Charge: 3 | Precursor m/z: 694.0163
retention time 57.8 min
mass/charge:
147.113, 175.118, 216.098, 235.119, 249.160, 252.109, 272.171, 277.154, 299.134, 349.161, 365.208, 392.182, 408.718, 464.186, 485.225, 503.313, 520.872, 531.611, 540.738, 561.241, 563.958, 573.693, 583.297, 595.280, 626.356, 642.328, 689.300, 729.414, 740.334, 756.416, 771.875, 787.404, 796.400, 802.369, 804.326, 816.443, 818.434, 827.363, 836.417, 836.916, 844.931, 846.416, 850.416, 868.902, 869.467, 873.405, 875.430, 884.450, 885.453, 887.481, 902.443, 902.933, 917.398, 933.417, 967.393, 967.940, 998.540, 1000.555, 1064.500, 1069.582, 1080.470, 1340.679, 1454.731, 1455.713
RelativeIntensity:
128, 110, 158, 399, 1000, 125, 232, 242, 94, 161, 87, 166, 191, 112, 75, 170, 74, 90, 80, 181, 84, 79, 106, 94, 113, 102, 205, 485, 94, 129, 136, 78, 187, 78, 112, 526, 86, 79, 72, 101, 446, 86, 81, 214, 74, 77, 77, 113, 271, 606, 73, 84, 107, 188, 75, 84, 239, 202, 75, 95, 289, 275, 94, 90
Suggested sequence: YIDPHNPDQLASPEKLDK (99%)
Formula: C92H142N24O31
Error: -0.1 ppm
Explained intensity: 59%
Backbone bonds with an ion: 11 of 17
Protein match: Leucine--tRNA ligase (leuS, A0ABM5M0D6)
Position in protein: 503-520
Neutral mass: 2079.027 Da
Stretches of unproven order: Y1-I2, P7-Q9, P13-E14, K15-D17
Assigned peaks: 147.113 is y1; 235.119 is internal PH; 249.160 is a2; 252.109 is internal HN; 277.154 is b2; 349.161 is internal PHN; 365.208 is y6++; 392.182 is b3; 464.186 is internal DPHN; 503.313 is y4; 540.738 is b9++; 561.241 is internal PHNPD; 689.300 is internal PHNPDQ; 729.414 is y6; 740.334 is b6; 787.404 is y14-H2O++; 796.400 is y14++; 816.443 is y7; 836.417 is y15-NH3++; 836.916 is y15-NH3++ isotope; 844.931 is y15++; 869.467 is y8-H2O; 887.481 is y8; 902.443 is y16++; 1000.555 is y9; 1080.470 is b9; 1454.731 is y13

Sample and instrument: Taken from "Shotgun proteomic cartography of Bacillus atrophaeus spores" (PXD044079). Organism of origin: Bacillus atrophaeus ATCC 9372. Sample conditions: strain: ATCC 9372; material: spores; extract: SDS-PAGE single band, trypsin digest. Digestion of the proteins employed trypsin. The mass spectrometer was Q Exactive HF.